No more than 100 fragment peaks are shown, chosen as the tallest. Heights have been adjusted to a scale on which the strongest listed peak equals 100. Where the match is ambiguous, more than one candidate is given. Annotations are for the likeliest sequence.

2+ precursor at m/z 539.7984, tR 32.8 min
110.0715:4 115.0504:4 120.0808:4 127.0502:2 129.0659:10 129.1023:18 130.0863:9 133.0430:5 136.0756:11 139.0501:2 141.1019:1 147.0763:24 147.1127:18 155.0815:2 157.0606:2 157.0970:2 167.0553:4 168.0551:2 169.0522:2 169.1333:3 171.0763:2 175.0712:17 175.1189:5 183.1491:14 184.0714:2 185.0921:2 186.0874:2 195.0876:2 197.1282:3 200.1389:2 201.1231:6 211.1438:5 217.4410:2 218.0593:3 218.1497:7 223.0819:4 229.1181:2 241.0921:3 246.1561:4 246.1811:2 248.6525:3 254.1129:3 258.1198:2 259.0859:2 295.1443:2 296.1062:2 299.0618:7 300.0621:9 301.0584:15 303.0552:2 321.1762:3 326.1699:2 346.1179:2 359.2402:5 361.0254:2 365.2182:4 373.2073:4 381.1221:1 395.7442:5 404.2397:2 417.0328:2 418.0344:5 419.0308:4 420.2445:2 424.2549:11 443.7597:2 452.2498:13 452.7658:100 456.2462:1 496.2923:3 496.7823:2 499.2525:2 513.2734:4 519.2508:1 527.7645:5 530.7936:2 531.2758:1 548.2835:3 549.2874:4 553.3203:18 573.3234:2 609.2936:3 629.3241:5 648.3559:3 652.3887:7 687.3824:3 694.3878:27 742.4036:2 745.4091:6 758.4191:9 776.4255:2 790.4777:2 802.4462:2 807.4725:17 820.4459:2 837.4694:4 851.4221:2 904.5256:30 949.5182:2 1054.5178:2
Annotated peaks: 120.0808 -> immonium F | 129.1023 -> y1-18 | 130.0863 -> y1-17 | 147.0763 -> a2 | 147.1127 -> y1 | 157.0606 -> b2-18 | 157.0970 -> SP-28 internal | 175.0712 -> b2 | 183.1491 -> PL-28 internal | 185.0921 -> SP internal | 200.1389 -> y2-18 | 201.1231 -> y2-17 | 211.1438 -> PL internal | 218.1497 -> y2 | 254.1129 -> b3-18 | 365.2182 -> y3 | 404.2397 -> y6^2 | 443.7597 -> y7-18^2 | 452.2498 -> y4 | 452.7658 -> y7^2 | 530.7936 -> precursor-18^2 | 548.2835 -> K(+114.04)SFA internal | 687.3824 -> PLK(+114.04)SF internal | 694.3878 -> y5 | 758.4191 -> PLK(+114.04)SFA internal | 807.4725 -> y6 | 904.5256 -> y7
Plausible peptides:
#1 SSPLK(+114.04)SFAK (99%)
Mods: a diglycine remnant of ubiquitin on K5; Elemental formula: C48H79N13O15; Calculated monoisotopic mass: 1077.5819 Da; Share of listed intensity explained: 56%; Backbone bonds with an ion: 7 of 8; Source protein: Aromatic amino acid aminotransferase and related proteins (A0A0F7SMC3); Protein positions: 34-42; Taxon: Phaffia rhodozyma; Observed mass: 1077.582 Da

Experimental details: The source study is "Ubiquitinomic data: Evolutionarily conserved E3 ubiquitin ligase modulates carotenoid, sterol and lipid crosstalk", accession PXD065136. Organism: Phaffia rhodozyma. Digestion protease: trypsin. MS instrument: Q Exactive HF-X | fragmentation: HCD.